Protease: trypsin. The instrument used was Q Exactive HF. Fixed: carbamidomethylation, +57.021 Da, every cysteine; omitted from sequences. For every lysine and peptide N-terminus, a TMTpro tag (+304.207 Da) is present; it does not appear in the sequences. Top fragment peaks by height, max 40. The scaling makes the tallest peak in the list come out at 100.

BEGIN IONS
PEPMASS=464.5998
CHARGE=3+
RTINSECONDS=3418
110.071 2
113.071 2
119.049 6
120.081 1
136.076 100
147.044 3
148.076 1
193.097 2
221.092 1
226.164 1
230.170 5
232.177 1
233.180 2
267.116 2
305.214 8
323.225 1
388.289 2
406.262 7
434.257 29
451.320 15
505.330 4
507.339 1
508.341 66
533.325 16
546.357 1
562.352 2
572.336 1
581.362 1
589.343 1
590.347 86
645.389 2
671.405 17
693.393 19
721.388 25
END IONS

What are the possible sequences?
{"EVGMYGK": "very strong, 99%"}

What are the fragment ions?
136.076 is immonium Y; 193.097 is internal YG-CO; 221.092 is internal YG; 226.164 is y(1)++; 305.214 is cleaved tag; 406.262 is a(1); 434.257 is b(1); 451.320 is y(1); 505.330 is a(2); 508.341 is y(2); 533.325 is b(2); 562.352 is a(3); 572.336 is b(3)-H2O; 590.347 is b(3); 671.405 is y(3); 693.393 is a(4); 721.388 is b(4)

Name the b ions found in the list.
b1, b2, b3 and b4.

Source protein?
DNA damage-binding protein 1 (Ddb1, Q9ESW0), residues 54 to 60.

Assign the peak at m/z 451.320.
m/z 451.320 is due to y(1), that is, the last residue (K), charge 1+.

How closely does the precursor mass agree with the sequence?
Calculated m/z: 464.5998; error: 0.0 ppm.